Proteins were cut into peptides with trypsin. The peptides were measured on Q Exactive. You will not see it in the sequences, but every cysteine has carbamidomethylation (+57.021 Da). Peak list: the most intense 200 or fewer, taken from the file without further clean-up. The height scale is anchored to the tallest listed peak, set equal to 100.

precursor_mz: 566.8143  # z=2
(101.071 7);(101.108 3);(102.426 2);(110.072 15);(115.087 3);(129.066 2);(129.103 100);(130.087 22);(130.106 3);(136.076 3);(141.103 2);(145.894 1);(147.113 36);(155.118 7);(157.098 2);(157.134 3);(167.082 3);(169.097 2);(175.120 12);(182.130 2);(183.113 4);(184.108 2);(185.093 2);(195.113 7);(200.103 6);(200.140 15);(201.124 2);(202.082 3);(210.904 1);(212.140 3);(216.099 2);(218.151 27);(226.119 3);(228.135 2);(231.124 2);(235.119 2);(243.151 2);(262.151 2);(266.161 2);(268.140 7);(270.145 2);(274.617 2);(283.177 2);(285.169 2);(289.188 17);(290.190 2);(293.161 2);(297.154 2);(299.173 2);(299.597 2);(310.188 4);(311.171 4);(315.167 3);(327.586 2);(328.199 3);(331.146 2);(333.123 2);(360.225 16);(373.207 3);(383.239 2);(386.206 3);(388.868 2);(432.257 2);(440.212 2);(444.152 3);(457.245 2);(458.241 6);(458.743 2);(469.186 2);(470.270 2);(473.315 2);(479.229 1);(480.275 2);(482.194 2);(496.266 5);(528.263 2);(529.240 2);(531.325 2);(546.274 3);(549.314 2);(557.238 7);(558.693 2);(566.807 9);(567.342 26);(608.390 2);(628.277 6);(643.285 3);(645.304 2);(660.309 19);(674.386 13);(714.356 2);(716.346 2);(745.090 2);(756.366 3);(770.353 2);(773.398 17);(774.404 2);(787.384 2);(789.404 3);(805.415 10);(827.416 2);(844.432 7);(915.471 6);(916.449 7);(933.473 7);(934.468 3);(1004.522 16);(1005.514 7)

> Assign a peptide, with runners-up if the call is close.
KAQMSNIAAAK
Match confidence: 90%
Close rivals: -

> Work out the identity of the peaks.
y1 = 147.113; y2 = 218.151; y3 = 289.188; y4 = 360.225; y5 = 473.315; y7 = 674.386; y9 = 933.473; y10 = 1004.522; b2 = 200.140; b3 = 328.199; b5 = 546.274; b6 = 660.309; b7 = 773.398; b8 = 844.432; b9 = 915.471; b9^2 = 458.241; y1-18 = 129.103; y1-17 = 130.087; y2-17 = 201.124; y9-17 = 916.449; b2-18 = 182.130; b2-17 = 183.113; b3-18 = 310.188; b3-17 = 311.171; b5-18 = 528.263; b5-17 = 529.240; b6-17 = 643.285; b7-17 = 756.366; b8-17 = 827.416; a1 = 101.108; internal AQ = 200.103; internal SN = 202.082; internal NI = 228.135; internal SNI-18 = 297.154; internal NIA = 299.173; internal SNI = 315.167; internal AQM = 331.146; internal MSN = 333.123; internal SNIA = 386.206; imm Q = 101.071; y1-18 iso1 = 130.106; y3 iso1 = 290.190; b9^2 iso1 = 458.743; b7 iso1 = 774.404; y9 iso1 = 934.468